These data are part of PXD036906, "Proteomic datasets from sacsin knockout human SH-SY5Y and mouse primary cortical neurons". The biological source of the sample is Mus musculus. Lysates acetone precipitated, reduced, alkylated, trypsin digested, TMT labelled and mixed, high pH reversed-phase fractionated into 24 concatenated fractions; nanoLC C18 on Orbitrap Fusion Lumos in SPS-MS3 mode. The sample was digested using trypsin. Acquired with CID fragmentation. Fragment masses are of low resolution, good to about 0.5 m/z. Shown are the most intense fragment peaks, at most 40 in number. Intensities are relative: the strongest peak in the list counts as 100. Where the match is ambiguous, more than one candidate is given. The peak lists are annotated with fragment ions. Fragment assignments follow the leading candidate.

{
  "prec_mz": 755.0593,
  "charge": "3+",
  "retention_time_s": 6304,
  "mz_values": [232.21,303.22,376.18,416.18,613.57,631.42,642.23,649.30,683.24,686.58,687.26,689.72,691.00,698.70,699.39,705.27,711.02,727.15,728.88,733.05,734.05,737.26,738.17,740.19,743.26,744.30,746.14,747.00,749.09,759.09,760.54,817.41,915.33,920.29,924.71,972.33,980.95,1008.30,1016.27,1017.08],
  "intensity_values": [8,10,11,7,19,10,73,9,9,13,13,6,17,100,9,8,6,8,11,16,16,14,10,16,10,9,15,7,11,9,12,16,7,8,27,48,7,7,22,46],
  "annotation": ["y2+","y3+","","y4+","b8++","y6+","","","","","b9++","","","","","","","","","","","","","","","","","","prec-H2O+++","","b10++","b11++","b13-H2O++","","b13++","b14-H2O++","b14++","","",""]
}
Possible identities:
* (tmt)-EISNFEYLM(ox)FLNTIAGR: good, 85%
* (tmt)-EISNFEYLMYLNTLAGR: speculative, 5%
More than one peptide fits the precursor and some of the fragments.
Modified residues: a TMT 6/10/11-plex tag on the N-terminus and oxidation on M9
Chemical formula: C100[13C]4H160N23[15N]O30S
Calculated monoisotopic mass: 2262.1557 Da
Matched intensity: 29%
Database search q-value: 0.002
Observed mass: 2262.156 Da
Order not shown by the fragments: E1-L8, N12-T13, G16-R17